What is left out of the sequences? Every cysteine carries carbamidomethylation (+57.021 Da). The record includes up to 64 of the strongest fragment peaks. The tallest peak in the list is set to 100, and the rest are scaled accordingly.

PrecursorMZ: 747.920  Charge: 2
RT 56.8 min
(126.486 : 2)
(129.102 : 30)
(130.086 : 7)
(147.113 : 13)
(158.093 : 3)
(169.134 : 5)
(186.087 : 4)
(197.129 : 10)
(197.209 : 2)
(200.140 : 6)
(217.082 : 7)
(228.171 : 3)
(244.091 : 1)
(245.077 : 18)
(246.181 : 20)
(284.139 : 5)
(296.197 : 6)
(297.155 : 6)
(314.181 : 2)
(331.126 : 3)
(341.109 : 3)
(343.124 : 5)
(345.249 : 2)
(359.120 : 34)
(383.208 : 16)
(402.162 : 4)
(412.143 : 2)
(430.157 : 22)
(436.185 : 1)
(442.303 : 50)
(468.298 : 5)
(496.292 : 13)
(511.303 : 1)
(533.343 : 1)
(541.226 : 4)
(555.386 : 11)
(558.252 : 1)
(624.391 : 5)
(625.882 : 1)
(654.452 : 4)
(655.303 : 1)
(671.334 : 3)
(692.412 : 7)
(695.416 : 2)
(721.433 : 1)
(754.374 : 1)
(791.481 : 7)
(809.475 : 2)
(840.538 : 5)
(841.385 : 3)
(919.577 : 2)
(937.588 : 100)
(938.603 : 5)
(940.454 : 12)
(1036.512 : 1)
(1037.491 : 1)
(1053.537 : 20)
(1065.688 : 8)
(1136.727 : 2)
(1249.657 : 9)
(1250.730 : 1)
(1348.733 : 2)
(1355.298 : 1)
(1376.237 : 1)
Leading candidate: DENAKPWVLPVVK (confidence 0.99)
Modifications: none
Share of listed intensity explained: 90%
Bonds covered: 11 of 12
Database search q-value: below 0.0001
Protein: Aspartate aminotransferase (SMACR_01203, A0A8S8ZXZ0)
Location: 106-118
Explained peaks: 937.588 [y8], 442.303 [y4], 359.120 [b3], 129.102 [y1-H2O], 430.157 [b4], 1053.537 [b9], 246.181 [y2], 245.077 [b2], 383.208 [int(PWV)], 496.292 [int(PWVL)], 147.113 [y1], 940.454 [b8], 555.386 [y5], 197.129 [int(PV)], 1249.657 [b11], 1065.688 [y9], 692.412 [int(PWVLPV)], 217.082 [a2], 130.086 [y1-NH3], 200.140 [int(AK)], 296.197 [int(PVV)], 284.139 [int(PW)], 169.134 [int(PV-CO)], 840.538 [y7], 541.226 [b5-NH3], 402.162 [a4], 654.452 [y6], 186.087 [int(NA)], 228.171 [y2-H2O], 158.093 [int(NA-CO)], 841.385 [b7], 331.126 [a3], 341.109 [b3-H2O], 314.181 [int(NAK)], 1348.733 [b12], 345.249 [y3], 412.143 [b4-H2O], 1136.727 [y10], 511.303 [int(KPWV)], 1036.512 [b9-NH3], 625.882 [y11 2+], 655.303 [b6], 558.252 [b5], 533.343 [y9 2+], 244.091 [int(EN)]

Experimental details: Sample: Sordaria macrospora. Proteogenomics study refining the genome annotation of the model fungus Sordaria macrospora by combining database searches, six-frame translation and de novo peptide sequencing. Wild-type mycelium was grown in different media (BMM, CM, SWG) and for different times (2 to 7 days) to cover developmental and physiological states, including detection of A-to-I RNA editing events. The enzyme used for digestion was trypsin.